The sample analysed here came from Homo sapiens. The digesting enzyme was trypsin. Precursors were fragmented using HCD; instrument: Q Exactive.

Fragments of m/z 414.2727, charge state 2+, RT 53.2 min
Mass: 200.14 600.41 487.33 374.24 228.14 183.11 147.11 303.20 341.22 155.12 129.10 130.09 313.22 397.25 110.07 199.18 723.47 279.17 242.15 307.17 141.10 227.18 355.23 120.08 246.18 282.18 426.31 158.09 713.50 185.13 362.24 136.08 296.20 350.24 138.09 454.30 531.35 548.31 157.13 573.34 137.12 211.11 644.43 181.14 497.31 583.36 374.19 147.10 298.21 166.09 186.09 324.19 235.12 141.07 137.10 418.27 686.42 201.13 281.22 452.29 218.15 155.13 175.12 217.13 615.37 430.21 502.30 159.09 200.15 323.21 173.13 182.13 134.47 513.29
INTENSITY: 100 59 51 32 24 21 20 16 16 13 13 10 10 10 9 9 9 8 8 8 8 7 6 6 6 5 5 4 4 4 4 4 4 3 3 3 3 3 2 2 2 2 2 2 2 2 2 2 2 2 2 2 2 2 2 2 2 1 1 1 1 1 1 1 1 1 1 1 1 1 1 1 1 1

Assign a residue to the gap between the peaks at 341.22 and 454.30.
gap=113.08; residue=leucine or isoleucine (L/I); residue mass=113.08

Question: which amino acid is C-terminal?
The residue is lysine (K).

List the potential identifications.
NLILAGVK (confident)

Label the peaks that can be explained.
129.10 is y1-H2O; 130.09 is y1-NH3; 147.11 is y1; 157.13 is internal LA-CO; 185.13 is internal LA; 199.18 is internal LI-CO; 200.14 is a2; 211.11 is b2-NH3; 227.18 is internal LI; 228.14 is b2; 242.15 is internal LAG; 246.18 is y2; 298.21 is internal ILA; 303.20 is y3; 313.22 is a3; 323.21 is b3-H2O; 324.19 is b3-NH3; 341.22 is b3; 355.23 is internal ILAG; 374.24 is y4; 426.31 is a4; 454.30 is b4; 487.33 is y5; 600.41 is y6; 713.50 is y7